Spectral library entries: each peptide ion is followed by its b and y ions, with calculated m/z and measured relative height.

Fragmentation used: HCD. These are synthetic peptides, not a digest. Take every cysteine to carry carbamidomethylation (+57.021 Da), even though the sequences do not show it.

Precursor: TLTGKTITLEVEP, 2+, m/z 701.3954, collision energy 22
116.071	100 = y1
215.139	12 = b2
245.113	12 = y2
316.187	7 = b3
344.182	4 = y3
465.287	1 = b9 2+
473.224	3 = y4
501.303	2 = b5
529.808	28 = b10 2+
579.342	33 = b11 2+
594.330	3 = y11 2+
643.864	38 = b12 2+
687.356	1 = y6
715.435	5 = b7
929.567	7 = b9
1058.609	17 = b10
1086.604	2 = y10
1157.678	20 = b11
1187.652	3 = y11
1286.720	36 = b12

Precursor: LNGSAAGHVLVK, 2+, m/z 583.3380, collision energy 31
147.113	55 = y1
228.134	77 = b2
246.181	33 = y2
285.156	27 = b3
326.711	2 = y6 2+
354.675	1 = b8 2+
359.265	29 = y3
362.229	7 = y7 2+
372.188	6 = b4
397.748	11 = y8 2+
404.209	2 = b9 2+
441.264	13 = y9 2+
443.225	4 = b5
458.334	22 = y4
469.775	42 = y10 2+
514.262	2 = b6
526.796	58 = y11 2+
571.283	1 = b7
595.393	16 = y5
652.414	67 = y6
708.342	8 = b8
723.451	78 = y7
794.488	64 = y8
807.411	14 = b9
881.520	28 = y9
920.495	16 = b10
938.542	100 = y10
1019.563	9 = b11
1052.585	20 = y11

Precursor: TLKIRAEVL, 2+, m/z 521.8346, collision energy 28
132.102	16 = y1
215.139	33 = b2
231.170	12 = y2
306.713	1 = b5 2+
342.232	1 = b6 2+
343.234	3 = b3
360.213	1 = y3
406.753	29 = b7 2+
414.769	93 = y7 2+
431.250	1 = y4
456.287	66 = b8 2+
471.311	22 = y8 2+
587.351	19 = y5
612.419	3 = b5
683.456	3 = b6
700.435	57 = y6
812.499	21 = b7
828.530	100 = y7
911.567	15 = b8
941.614	3 = y8

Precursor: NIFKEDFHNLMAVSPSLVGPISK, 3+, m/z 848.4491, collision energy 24
147.113	16 = y1
228.134	44 = b2
501.303	24 = y5
516.251	22 = b8 2+
573.272	45 = b9 2+
629.814	51 = b10 2+
695.335	37 = b11 2+
730.853	47 = b12 2+
780.387	49 = b13 2+
823.903	90 = b14 2+
897.540	83 = y9
898.990	18 = y17 2+
984.572	100 = y10
1022.022	37 = b18 2+
1083.641	34 = y11
1154.678	39 = y12
1285.718	21 = y13

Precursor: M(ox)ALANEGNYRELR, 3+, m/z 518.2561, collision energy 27
175.119	2 = y1
219.080	19 = b2
288.203	10 = y2
332.164	15 = b3
368.709	1 = y5 2+
403.201	2 = b4
417.246	1 = y3
454.241	10 = y7 2+
518.762	9 = y8 2+
575.784	28 = y9 2+
611.302	100 = y10 2+
667.844	86 = y11 2+
703.363	29 = y12 2+

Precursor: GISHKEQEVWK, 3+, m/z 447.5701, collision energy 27
147.113	20 = y1
171.113	16 = b2
333.192	5 = y2
473.753	5 = y7 2+
504.759	8 = b9 2+
542.283	25 = y8 2+
561.303	4 = y4
585.799	100 = y9 2+
597.799	7 = b10 2+
818.404	8 = y6
946.499	8 = y7

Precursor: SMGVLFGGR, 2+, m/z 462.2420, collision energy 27
175.119	9 = y1
219.080	24 = b2
276.101	24 = b3
289.162	10 = y3
375.170	9 = b4
436.230	32 = y4
549.314	62 = y5
648.383	10 = y6
705.404	100 = y7

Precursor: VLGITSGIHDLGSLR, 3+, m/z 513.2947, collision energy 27
175.119	1 = y1
213.160	13 = b2
270.181	4 = b3
288.203	1 = y2
375.235	1 = y3
383.265	1 = b4
399.217	2 = y7 2+
432.257	1 = y4
455.759	1 = y8 2+
484.270	2 = y9 2+
484.313	1 = b5
527.786	6 = y10 2+
545.341	2 = y5
578.309	25 = y11 2+
625.841	1 = b13 2+
628.366	1 = b7
634.852	5 = y12 2+
660.367	3 = y6
663.362	100 = y13 2+
719.904	15 = y14 2+
797.426	6 = y7
910.510	1 = y8
967.532	2 = y9
1054.564	1 = y10
1155.612	1 = y11

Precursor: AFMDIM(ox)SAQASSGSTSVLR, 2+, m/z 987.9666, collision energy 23
175.119	24 = y1
219.113	9 = b2
288.203	31 = y2
350.153	2 = b3
387.271	9 = y3
465.180	20 = b4
474.303	20 = y4
575.351	13 = y5
578.264	22 = b5
662.383	11 = y6
699.338	3 = y14 2+
719.405	43 = y7
725.300	44 = b6
755.880	11 = y15 2+
806.437	57 = y8
812.332	22 = b7
813.394	14 = y16 2+
878.914	33 = y17 2+
883.369	35 = b8
893.469	96 = y9
952.448	3 = y18 2+
964.506	100 = y10
1011.427	41 = b9
1082.464	50 = b10
1092.564	81 = y11
1163.601	40 = y12
1169.497	14 = b11
1250.634	76 = y13
1256.529	7 = b12
1397.669	28 = y14
1400.582	3 = b14
1625.780	3 = y16
1687.730	3 = b17

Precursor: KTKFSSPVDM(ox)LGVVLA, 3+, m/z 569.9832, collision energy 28
203.139	39 = y2
230.150	1 = b2
302.207	2 = y3
358.245	1 = b3
438.253	1 = b8 2+
495.766	1 = b9 2+
505.313	1 = b4
569.284	5 = b10 2+
592.345	1 = b5
625.826	6 = b11 2+
654.337	38 = b12 2+
679.377	4 = b6
703.871	100 = b13 2+
739.900	12 = y14 2+
753.405	93 = b14 2+
809.947	10 = b15 2+
875.499	2 = b8
990.525	2 = b9

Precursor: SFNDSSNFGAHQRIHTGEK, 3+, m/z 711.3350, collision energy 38
147.113	31 = y1
235.108	70 = b2
276.155	9 = y2
333.177	51 = y3
349.151	9 = b3
434.225	100 = y4
464.178	8 = b4
484.767	3 = y8 2+
571.283	41 = y5
588.815	13 = y10 2+
617.326	44 = y11 2+
684.367	14 = y6
690.860	36 = y12 2+
747.882	27 = y13 2+
791.398	37 = y14 2+
834.914	57 = y15 2+
840.469	30 = y7
892.427	32 = y16 2+
949.449	46 = y17 2+
968.527	37 = y8
1105.586	48 = y9
1176.623	13 = y10
1233.645	35 = y11
1380.713	8 = y12

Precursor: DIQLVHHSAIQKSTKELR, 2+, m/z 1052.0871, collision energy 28
175.119	38 = y1
288.203	57 = y2
357.177	90 = b3
417.246	14 = y3
470.261	100 = b4
569.329	36 = b5
706.388	68 = b6
733.420	18 = y6
767.926	89 = y13 2+
817.460	29 = y14 2+
843.447	50 = b7
989.574	34 = y8
1102.658	17 = y9
1173.695	18 = y10
1260.727	39 = y11
1397.786	30 = y12

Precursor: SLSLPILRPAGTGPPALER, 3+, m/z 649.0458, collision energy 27
175.119	1 = y1
201.123	9 = b2
288.155	10 = b3
304.162	1 = y2
341.698	1 = y6 2+
370.208	1 = y7 2+
401.239	1 = b4
417.246	1 = y3
498.292	1 = b5
533.288	1 = y11 2+
553.340	2 = b11 2+
585.336	1 = y5
611.339	2 = y12 2+
667.881	3 = y13 2+
682.388	1 = y6
724.423	3 = y14 2+
739.410	1 = y7
764.946	1 = b16 2+
772.949	100 = y15 2+
829.491	5 = y16 2+
840.457	1 = y8
873.007	29 = y17 2+
897.479	1 = y9
929.549	1 = y18 2+
968.516	1 = y10
1065.569	1 = y11
1263.742	1 = b13

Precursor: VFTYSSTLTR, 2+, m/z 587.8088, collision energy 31
175.119	5 = y1
247.144	29 = b2
276.167	3 = y2
348.192	9 = b3
389.251	2 = y3
414.217	1 = y7 2+
490.298	5 = y4
577.330	17 = y5
664.362	52 = y6
827.426	44 = y7
928.473	100 = y8
1075.542	11 = y9